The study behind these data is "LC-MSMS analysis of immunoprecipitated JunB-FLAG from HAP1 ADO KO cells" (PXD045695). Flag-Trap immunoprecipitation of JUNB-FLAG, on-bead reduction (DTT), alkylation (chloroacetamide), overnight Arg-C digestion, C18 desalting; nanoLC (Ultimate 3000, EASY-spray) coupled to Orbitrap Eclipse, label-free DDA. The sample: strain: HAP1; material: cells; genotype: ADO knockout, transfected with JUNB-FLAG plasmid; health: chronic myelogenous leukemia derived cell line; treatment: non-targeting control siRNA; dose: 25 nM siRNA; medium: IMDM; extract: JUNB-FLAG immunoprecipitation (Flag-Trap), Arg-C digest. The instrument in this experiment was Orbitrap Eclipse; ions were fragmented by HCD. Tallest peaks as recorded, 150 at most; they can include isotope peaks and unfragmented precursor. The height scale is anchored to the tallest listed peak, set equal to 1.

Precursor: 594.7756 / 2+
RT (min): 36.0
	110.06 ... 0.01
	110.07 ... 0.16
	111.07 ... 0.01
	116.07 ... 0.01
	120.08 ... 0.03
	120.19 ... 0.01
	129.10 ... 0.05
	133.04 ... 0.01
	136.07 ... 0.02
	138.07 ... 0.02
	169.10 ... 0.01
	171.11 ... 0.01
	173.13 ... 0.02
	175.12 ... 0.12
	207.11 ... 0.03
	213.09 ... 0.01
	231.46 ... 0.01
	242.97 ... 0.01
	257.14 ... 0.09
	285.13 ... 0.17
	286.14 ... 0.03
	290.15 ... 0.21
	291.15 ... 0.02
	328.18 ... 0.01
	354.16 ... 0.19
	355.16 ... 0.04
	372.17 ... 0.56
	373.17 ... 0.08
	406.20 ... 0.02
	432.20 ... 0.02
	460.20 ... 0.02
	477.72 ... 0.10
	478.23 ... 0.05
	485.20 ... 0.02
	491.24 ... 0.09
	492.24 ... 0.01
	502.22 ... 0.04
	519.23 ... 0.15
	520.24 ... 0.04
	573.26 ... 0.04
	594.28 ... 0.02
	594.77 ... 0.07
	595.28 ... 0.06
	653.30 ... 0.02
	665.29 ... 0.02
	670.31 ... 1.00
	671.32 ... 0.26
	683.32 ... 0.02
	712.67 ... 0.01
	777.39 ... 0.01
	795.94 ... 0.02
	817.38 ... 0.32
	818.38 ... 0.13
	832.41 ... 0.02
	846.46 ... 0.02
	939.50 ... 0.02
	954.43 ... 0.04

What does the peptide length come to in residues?
10 amino acid residues.

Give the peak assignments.
175.12 -> y(1) +R; 290.15 -> y(2) +D; 502.22 -> y(4) +PD; 573.26 -> y(5) +A; 670.31 -> y(6) +P; 817.38 -> y(7) +F; 954.43 -> y(8) +H; 477.72 -> y(8)^2+; 372.17 -> b(3) +SFH; 519.23 -> b(4) +F; 485.20 -> y(4)-NH3; 354.16 -> b(3)-H2O; 207.11 -> a(2); 491.24 -> a(4); 594.77 -> p^2+; 169.10 -> PA internal; 213.09 -> PD internal; 257.14 -> FH-CO internal; 285.13 -> FH internal; 432.20 -> FHF internal; 110.07 -> imm(H); 120.08 -> imm(F); 111.07 -> imm(H) M+1; 286.14 -> FH internal M+1; 291.15 -> y(2) M+1; 355.16 -> b(3)-H2O M+1; 373.17 -> b(3) M+1; 478.23 -> y(8)^2+ M+1; 492.24 -> a(4) M+1; 520.24 -> b(4) M+1; 595.28 -> p^2+ M+1; 671.32 -> y(6) M+1; 818.38 -> y(7) M+1

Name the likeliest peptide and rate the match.
SFHFPAPDDR
Assignment confidence: confident